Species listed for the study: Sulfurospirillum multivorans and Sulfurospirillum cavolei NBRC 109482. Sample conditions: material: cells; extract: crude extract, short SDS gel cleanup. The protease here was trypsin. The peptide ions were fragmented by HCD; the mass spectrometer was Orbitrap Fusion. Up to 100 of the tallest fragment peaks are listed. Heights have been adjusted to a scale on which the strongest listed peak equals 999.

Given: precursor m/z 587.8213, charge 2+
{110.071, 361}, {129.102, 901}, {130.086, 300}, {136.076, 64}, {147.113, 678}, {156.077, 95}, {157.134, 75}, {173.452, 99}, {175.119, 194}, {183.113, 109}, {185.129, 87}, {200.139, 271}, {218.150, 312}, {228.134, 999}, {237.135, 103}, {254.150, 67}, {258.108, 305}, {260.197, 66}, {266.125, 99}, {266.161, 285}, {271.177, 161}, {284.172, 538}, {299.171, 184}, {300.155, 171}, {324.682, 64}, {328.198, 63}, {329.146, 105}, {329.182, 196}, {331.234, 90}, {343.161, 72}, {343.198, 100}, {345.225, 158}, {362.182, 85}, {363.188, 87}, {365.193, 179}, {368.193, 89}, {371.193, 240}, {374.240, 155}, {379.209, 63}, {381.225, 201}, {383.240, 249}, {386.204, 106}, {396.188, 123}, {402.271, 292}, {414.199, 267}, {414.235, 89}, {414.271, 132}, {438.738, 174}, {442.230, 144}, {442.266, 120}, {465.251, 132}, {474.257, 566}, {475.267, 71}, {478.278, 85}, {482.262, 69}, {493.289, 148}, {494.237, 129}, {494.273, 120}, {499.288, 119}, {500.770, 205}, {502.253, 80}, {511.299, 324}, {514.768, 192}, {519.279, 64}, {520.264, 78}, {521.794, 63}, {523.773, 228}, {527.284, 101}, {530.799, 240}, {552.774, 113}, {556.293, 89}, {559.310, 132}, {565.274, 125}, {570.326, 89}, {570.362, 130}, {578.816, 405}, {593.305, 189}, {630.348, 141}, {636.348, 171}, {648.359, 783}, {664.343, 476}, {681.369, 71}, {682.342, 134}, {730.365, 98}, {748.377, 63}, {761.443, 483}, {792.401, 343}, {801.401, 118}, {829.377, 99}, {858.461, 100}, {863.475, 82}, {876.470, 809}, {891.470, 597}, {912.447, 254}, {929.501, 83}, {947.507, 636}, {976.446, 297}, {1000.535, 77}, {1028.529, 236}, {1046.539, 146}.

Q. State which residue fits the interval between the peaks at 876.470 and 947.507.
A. Delta = 71.037; match: alanine (A) (residue mass 71.037).

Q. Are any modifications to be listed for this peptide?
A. No, there is none to report.

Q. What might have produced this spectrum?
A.
  GGLADLHQVHK, 99%

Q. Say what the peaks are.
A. imm(H) = 110.071, y(1)-H2O = 129.102, y(1)-NH3 = 130.086, y(1) = 147.113, internal LA-CO = 157.134, internal LA = 185.129, a(3) = 200.139, b(3) = 228.134, internal VH = 237.135, internal HQ = 266.125, y(2)-H2O = 266.161, a(4) = 271.177, y(2) = 284.172, b(4) = 299.171, internal LAD = 300.155, y(5)²⁺ = 324.682, internal HQV = 365.193, internal LHQ = 379.209, y(6)²⁺ = 381.225, y(3) = 383.240, a(5) = 386.204, b(5)-H2O = 396.188, b(5) = 414.199, y(7)²⁺ = 438.738, y(8)-H2O²⁺ = 465.251, y(8)²⁺ = 474.257, internal LHQV = 478.278, y(4)-H2O = 493.289, internal DLHQ = 494.237, y(4)-NH3 = 494.273, a(6) = 499.288, internal HQVH = 502.253, y(4) = 511.299, b(10)²⁺ = 514.768, y(9)-H2O²⁺ = 521.794, b(6) = 527.284, y(9)²⁺ = 530.799, y(10)²⁺ = 559.310, precursor-H2O²⁺ = 578.816, a(7) = 636.348, y(5) = 648.359, b(7) = 664.343, y(6) = 761.443, b(8) = 792.401, y(7)-H2O = 858.461, a(9) = 863.475, y(7) = 876.470, b(9) = 891.470, y(8)-H2O = 929.501, y(8) = 947.507, a(10) = 1000.535, b(10) = 1028.529
Apparently also in the isolation window: AKFM[Oxidation]YGVSEK [z=2] - y(3) = 363.188, y(5) = 519.279, y(6) = 682.342, y(7) = 829.377, y(8) = 976.446